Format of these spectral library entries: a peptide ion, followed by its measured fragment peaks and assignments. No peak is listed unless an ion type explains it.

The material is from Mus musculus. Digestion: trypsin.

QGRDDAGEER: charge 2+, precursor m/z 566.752
101.071   78 [a1];
102.055   87 [Imm-E];
112.087   84 [Imm-R-NH3];
129.066   34 [internal AG];
158.092   103 [a2];
175.119   535 [y1];
187.072   29 [internal DA];
287.134   60 [y2-NH3];
304.161   662 [y2];
342.187   50 [b3];
433.203   30 [y3];
457.215   69 [b4];
465.701   44 [y8-NH3++];
490.223   129 [y4];
502.721   30 [y9++];
554.229   60 [b5-H2O];
555.215   77 [b5-NH3];
557.746   964 [prec-H2O++];
558.238   999 [prec-NH3++];
561.263   476 [y5];
572.241   310 [b5];
626.250   32 [b6-NH3];
676.289   139 [y6];
683.275   49 [b7-NH3];
700.301   60 [b7];
773.306   34 [y7-H2O];
791.317   115 [y7];
801.348   90 [a8];
811.331   79 [b8-H2O];
812.316   110 [b8-NH3];
829.341   365 [b8];
930.390   48 [y8-NH3];
941.358   53 [b9-NH3];
958.389   152 [b9];
987.415   39 [y9-NH3]
Match confidence: confident

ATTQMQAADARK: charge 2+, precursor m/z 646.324
101.071   136 [Imm-Q];
129.102   378 [y1-H2O];
130.087   52 [y1-NH3];
145.097   175 [a2];
147.113   102 [y1];
155.081   87 [b2-H2O];
173.092   256 [b2];
212.103   133 [internal TQ-H2O];
230.113   504 [internal TQ];
256.129   220 [b3-H2O];
260.106   74 [internal QM];
303.214   61 [y2];
374.251   729 [y3];
384.188   122 [b4-H2O];
402.198   130 [b4];
445.731   64 [y8++];
489.279   185 [y4];
500.754   118 [y9-H2O++];
501.246   233 [y9-NH3++];
509.758   102 [y9++];
515.228   64 [b5-H2O];
533.237   79 [b5];
551.277   120 [y10-H2O++];
610.807   101 [y11++];
631.352   681 [y6];
637.321   121 [prec-H2O++];
637.815   55 [prec-NH3++];
741.404   99 [y7-H2O];
742.386   169 [y7-NH3];
759.410   807 [y7];
873.424   76 [y8-NH3];
890.450   999 [y8];
1001.485   121 [y9-NH3];
1018.510   238 [y9];
1119.557   244 [y10]
Match confidence: confident